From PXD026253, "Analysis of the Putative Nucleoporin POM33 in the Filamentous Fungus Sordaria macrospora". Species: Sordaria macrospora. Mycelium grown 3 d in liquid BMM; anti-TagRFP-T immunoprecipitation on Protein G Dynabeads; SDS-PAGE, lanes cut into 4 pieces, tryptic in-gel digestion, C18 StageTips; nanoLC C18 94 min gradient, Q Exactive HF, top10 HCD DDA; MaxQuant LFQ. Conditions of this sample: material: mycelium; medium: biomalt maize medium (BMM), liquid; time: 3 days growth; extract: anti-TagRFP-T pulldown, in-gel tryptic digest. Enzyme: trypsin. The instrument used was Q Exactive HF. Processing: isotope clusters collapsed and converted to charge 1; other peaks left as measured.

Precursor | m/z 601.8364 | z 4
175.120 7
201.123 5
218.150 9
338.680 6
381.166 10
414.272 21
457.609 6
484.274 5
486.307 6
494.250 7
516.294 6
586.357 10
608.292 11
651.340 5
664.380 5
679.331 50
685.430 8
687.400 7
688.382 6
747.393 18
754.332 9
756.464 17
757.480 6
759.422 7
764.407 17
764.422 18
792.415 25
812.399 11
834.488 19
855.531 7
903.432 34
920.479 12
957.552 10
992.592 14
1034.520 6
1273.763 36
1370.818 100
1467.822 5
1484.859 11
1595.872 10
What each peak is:
ion	m/z
y14	1370.818
b6	679.331
y13	1273.763
b7	792.415
y4	414.272
a7	764.422
y8	756.464
y10	992.592
b8	920.479
y15	1484.859
b5	608.292
y6	586.357
b3	381.166
y2	218.150
y7	685.430
b4	494.250
y9	855.531
b9	1034.520
internal-PPAIH	516.294
y14^3	457.609
a6	651.340
y2-NH3	201.123
y15-NH3	1467.822
Sequence: GWHLNALQNPPAIHVAVTAPVAK, confident
Mods: none | Formula: C111H174N32O28 | Theoretical neutral mass: 2403.3175 Da | Mass error: -0.4 ppm | Explained intensity: 69% | Bond coverage: 15 of 22 | Measured neutral mass: 2403.316 Da | Stretches of unproven order: G1-H3, P11-I13, T18-A19, P20-V21, A22-K23